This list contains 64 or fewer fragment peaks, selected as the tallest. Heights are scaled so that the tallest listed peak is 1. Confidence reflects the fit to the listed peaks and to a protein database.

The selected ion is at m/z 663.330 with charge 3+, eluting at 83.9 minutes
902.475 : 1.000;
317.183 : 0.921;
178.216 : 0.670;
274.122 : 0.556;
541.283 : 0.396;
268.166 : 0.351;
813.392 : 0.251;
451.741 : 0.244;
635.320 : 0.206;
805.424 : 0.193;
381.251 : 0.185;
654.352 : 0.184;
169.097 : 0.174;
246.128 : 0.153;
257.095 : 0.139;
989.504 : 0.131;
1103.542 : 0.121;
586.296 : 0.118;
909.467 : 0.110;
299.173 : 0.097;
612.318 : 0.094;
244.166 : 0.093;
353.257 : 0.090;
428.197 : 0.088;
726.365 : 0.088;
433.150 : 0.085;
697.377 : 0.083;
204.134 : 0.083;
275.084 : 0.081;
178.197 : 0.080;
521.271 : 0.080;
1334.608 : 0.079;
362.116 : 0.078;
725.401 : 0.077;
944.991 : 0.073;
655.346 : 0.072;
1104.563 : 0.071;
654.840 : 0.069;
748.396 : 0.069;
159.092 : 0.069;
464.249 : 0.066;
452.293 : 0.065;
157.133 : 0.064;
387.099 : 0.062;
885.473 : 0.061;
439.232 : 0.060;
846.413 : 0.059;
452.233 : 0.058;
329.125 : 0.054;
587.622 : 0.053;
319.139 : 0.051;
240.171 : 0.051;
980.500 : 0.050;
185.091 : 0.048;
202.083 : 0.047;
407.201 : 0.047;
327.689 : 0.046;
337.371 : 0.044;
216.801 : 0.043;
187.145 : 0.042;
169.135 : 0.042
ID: IC[Carbamidomethyl]PAVIAC[Carbamidomethyl]NSPGINGFP[Oxidation]GK
Confidence: probable, 90%
Calculated mass: 1986.9656 Da; Backbone bonds with an ion: 14 of 18; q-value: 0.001; Measured neutral mass: 1986.968 Da; Order not fixed by the main ion series: I1-C2, P3-V5, G18-K19
Ions assigned: 159.092 is y3(2+); 169.097 is internal PA; 185.091 is internal SP; 202.083 is internal NS; 204.134 is y2; 246.128 is a2; 268.166 is internal PAV; 274.122 is b2; 299.173 is y3-H2O; 317.183 is y3; 319.139 is internal NGF; 329.125 is internal C[Carbamidomethyl]PA; 381.251 is internal PAVI; 428.197 is internal C[Carbamidomethyl]PAV; 433.150 is internal AC[Carbamidomethyl]NS; 439.232 is internal PGING; 451.741 is y9(2+); 464.249 is y4; 521.271 is y5; 541.283 is b5; 586.296 is internal PGINGF; 612.318 is internal PAVIAC[Carbamidomethyl]; 635.320 is y6; 725.401 is b7; 748.396 is y7; 805.424 is y8; 902.475 is y9; 989.504 is y10; 1103.542 is y11; 1334.608 is y13

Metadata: The origin of the sample is Macaca mulatta. Sample details: material: depleted plasma; health: cortical injury of primary motor cortex; time: 14 days after injury (before second infusion). enzyme=trypsin. The fragmentation method was HCD, and the measurements were made on Orbitrap Fusion Lumos.